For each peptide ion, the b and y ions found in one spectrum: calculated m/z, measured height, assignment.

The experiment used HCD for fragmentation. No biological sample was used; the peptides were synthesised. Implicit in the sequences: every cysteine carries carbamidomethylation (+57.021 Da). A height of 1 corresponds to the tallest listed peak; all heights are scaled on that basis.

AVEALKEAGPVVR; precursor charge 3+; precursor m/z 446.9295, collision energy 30
[171.113,0.50] (b2)
[175.119,0.15] (y1)
[235.658,0.19] (y4++)
[264.169,0.02] (y5++)
[274.187,0.09] (y2)
[300.155,0.09] (b3)
[371.193,0.03] (b4)
[373.256,0.11] (y3)
[428.256,0.44] (y8++)
[470.309,0.22] (y4)
[484.798,0.16] (y9++)
[520.317,0.25] (y10++)
[527.330,0.40] (y5)
[584.838,0.85] (y11++)
[598.367,0.65] (y6)
[634.372,0.08] (y12++)
[727.410,1.00] (y7)
[741.414,0.02] (b7)
[855.505,0.32] (y8)
[869.473,0.01] (b9)
[968.589,0.06] (y9)

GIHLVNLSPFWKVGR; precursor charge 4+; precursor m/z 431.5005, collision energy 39
[171.113,0.03] (b2)
[175.119,0.19] (y1)
[232.140,0.18] (y2)
[297.173,0.04] (y7+++)
[308.172,0.55] (b3)
[317.687,0.02] (b6++)
[323.195,0.08] (y5++)
[331.209,0.37] (y3)
[396.729,0.17] (y6++)
[421.256,0.29] (b4)
[445.256,0.28] (y7++)
[459.304,0.59] (y4)
[488.772,0.10] (y8++)
[520.324,0.16] (b5)
[634.367,0.23] (b6)
[645.383,1.00] (y5)
[747.451,0.06] (b7)
[792.452,0.57] (y6)
[889.504,0.12] (y7)

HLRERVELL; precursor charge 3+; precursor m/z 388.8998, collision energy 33
[132.102,0.18] (y1)
[245.186,0.02] (y2)
[251.150,0.04] (b2)
[346.701,0.16] (b5++)
[374.229,0.04] (y3)
[396.235,0.06] (b6++)
[457.775,0.11] (y7++)
[460.757,1.00] (b7++)
[514.317,0.17] (y8++)
[517.299,0.07] (b8++)

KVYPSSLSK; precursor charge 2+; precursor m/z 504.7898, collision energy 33
[147.113,0.13] (y1)
[228.171,0.10] (b2)
[234.145,0.20] (y2)
[309.676,0.04] (y6++)
[347.229,0.07] (y3)
[391.234,0.10] (b3)
[434.261,0.11] (y4)
[521.293,0.11] (y5)
[618.346,1.00] (y6)
[662.351,0.05] (b6)
[775.435,0.05] (b7)
[781.409,0.89] (y7)
[862.467,0.04] (b8)
[880.477,0.25] (y8)

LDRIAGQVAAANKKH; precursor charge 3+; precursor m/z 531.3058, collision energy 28
[156.077,1.00] (y1)
[229.118,0.01] (b2)
[263.658,0.02] (y4++)
[284.172,0.06] (y2)
[299.177,0.08] (y5++)
[334.696,0.18] (y6++)
[370.214,0.33] (y7++)
[377.714,0.36] (b7++)
[385.219,0.05] (b3)
[412.267,0.04] (y3)
[419.748,0.13] (y8++)
[427.248,0.35] (b8++)
[462.767,0.22] (b9++)
[498.285,0.10] (b10++)
[512.288,0.03] (y10++)
[526.310,0.28] (y4)
[533.804,0.02] (b11++)
[547.807,0.01] (y11++)
[569.341,0.05] (b5)
[597.347,0.28] (y5)
[604.349,0.01] (y12++)
[626.362,0.06] (b6)
[654.873,0.03] (b13++)
[668.384,0.49] (y6)
[718.920,0.92] (b14++)
[739.421,0.41] (y7)
[739.913,0.02] (y14++)
[754.421,0.59] (b7)
[838.489,0.07] (y8)
[853.489,0.20] (b8)
[924.526,0.09] (b9)
[995.563,0.04] (b10)
[1066.600,0.02] (b11)
[1180.643,0.03] (b12)
[1308.738,0.01] (b13)

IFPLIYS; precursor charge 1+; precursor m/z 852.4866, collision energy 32
[261.160,0.76] (b2)
[269.113,0.12] (y2)
[358.213,1.00] (b3)
[382.197,0.12] (y3)
[471.297,0.57] (b4)
[584.381,0.16] (b5)
[592.334,0.68] (y5)

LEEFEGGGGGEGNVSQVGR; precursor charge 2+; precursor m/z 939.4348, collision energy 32
[175.119,0.10] (y1)
[232.140,0.45] (y2)
[243.134,0.64] (b2)
[331.209,0.22] (y3)
[372.177,0.45] (b3)
[459.267,0.13] (y4)
[519.245,0.09] (b4)
[546.299,0.52] (y5)
[615.795,0.02] (y14++)
[645.368,0.13] (y6)
[648.288,0.05] (b5)
[753.850,0.02] (y16++)
[759.411,0.08] (y7)
[816.432,0.38] (y8)
[819.352,0.02] (b8)
[933.395,0.01] (b10)
[945.475,0.10] (y9)
[1002.496,0.20] (y10)
[1059.518,0.30] (y11)
[1116.539,0.31] (y12)
[1173.561,0.36] (y13)
[1230.582,1.00] (y14)
[1233.502,0.02] (b13)
[1332.570,0.02] (b14)
[1359.625,0.41] (y15)
[1506.693,0.12] (y16)
[1635.736,0.04] (y17)

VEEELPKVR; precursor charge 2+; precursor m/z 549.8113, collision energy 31
[175.119,0.11] (y1)
[229.118,0.53] (b2)
[250.171,0.04] (y4++)
[274.187,0.05] (y2)
[306.713,0.03] (y5++)
[358.161,0.13] (b3)
[371.235,0.04] (y6++)
[402.282,0.03] (y3)
[435.756,0.21] (y7++)
[487.203,0.14] (b4)
[499.335,1.00] (y4)
[500.277,0.31] (y8++)
[600.288,0.02] (b5)
[612.419,0.36] (y5)
[741.462,0.39] (y6)
[870.504,0.95] (y7)
[999.547,0.23] (y8)

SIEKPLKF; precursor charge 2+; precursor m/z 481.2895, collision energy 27
[166.086,0.52] (y1)
[201.123,0.52] (b2)
[294.181,0.13] (y2)
[330.166,0.08] (b3)
[381.231,0.13] (y6++)
[398.750,0.05] (b7++)
[437.773,0.17] (y7++)
[504.318,0.35] (y4)
[632.413,0.21] (y5)
[668.398,0.20] (b6)
[761.456,1.00] (y6)
[796.493,0.16] (b7)

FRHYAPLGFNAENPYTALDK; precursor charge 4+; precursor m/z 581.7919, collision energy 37
[147.113,0.34] (y1)
[262.140,0.20] (y2)
[302.653,0.10] (b4++)
[304.177,0.13] (b2)
[338.172,0.19] (b5++)
[375.224,0.17] (y3)
[386.698,0.14] (b6++)
[404.216,0.15] (y7++)
[441.236,0.20] (b3)
[443.240,0.15] (b7++)
[446.261,0.18] (y4)
[471.751,0.47] (b8++)
[545.285,0.21] (b9++)
[547.309,0.34] (y5)
[602.307,0.38] (b10++)
[604.299,0.23] (b4)
[637.825,0.24] (b11++)
[675.336,1.00] (b5)
[710.372,0.24] (y6)
[759.368,0.07] (b13++)
[807.425,0.48] (y7)
[885.473,0.12] (b7)
[921.468,0.13] (y8)
[942.494,0.31] (b8)
[1050.510,0.06] (y9)
[1089.563,0.10] (b9)

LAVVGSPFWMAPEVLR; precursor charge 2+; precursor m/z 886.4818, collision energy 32
[175.119,0.12] (y1)
[185.128,0.39] (b2)
[284.197,0.38] (b3)
[288.203,0.04] (y2)
[383.265,0.02] (b4)
[387.271,0.04] (y3)
[527.319,0.02] (b6)
[613.367,0.30] (y5)
[623.326,0.07] (y10++)
[666.842,0.01] (y11++)
[684.404,0.30] (y6)
[815.444,0.32] (y7)
[1001.524,0.28] (y8)
[1148.592,0.14] (y9)
[1245.645,1.00] (y10)
[1332.677,0.21] (y11)
[1389.698,0.67] (y12)
[1488.767,0.17] (y13)
[1587.835,0.02] (y14)

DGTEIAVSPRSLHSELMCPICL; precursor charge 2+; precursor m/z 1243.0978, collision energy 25
[292.133,0.21] (y2)
[403.146,0.08] (b4)
[405.217,0.02] (y3)
[502.269,1.00] (y4)
[516.230,0.08] (b5)
[587.267,0.16] (b6)
[662.300,0.60] (y5)
[686.336,0.17] (b7)
[773.368,0.08] (b8)
[790.389,0.05] (b15++)
[793.341,0.13] (y6)
[846.931,0.10] (b16++)
[856.918,0.03] (y14++)
[900.434,0.07] (y15++)
[906.425,0.12] (y7)
[912.451,0.11] (b17++)
[949.968,0.04] (y16++)
[985.486,0.13] (y17++)
[992.467,0.49] (b18++)
[1026.521,0.03] (b10)
[1035.467,0.05] (y8)
[1040.993,0.03] (b19++)
[1042.028,0.11] (y18++)
[1097.535,0.79] (b20++)
[1106.550,0.05] (y19++)
[1122.499,0.09] (y9)
[1177.551,0.39] (b21++)
[1185.584,0.28] (y21++)
[1226.638,0.09] (b12)
[1259.558,0.05] (y10)
[1363.696,0.09] (b13)

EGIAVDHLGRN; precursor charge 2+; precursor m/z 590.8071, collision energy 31
[133.061,0.17] (y1)
[187.071,0.30] (b2)
[289.162,0.03] (y2)
[298.667,0.08] (y5++)
[300.155,0.43] (b3)
[346.183,0.42] (y3)
[356.180,0.09] (y6++)
[371.193,0.36] (b4)
[405.714,0.21] (y7++)
[441.233,0.64] (y8++)
[459.267,0.32] (y4)
[470.261,0.07] (b5)
[497.775,0.24] (y9++)
[524.780,0.33] (b10++)
[526.286,0.27] (y10++)
[585.288,0.04] (b6)
[596.326,0.54] (y5)
[711.353,1.00] (y6)
[722.347,0.11] (b7)
[810.422,0.53] (y7)
[835.431,0.08] (b8)
[881.459,0.70] (y8)

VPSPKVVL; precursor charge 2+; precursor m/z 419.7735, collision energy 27
[132.102,0.08] (y1)
[197.128,0.07] (b2)
[231.170,0.03] (y2)
[284.160,0.02] (b3)
[304.692,0.07] (b6++)
[354.226,0.03] (b7++)
[370.239,1.00] (y7++)
[458.334,0.01] (y4)
[509.308,0.05] (b5)
[555.386,0.18] (y5)
[608.377,0.10] (b6)
[642.419,0.15] (y6)
[707.445,0.06] (b7)
[739.471,0.14] (y7)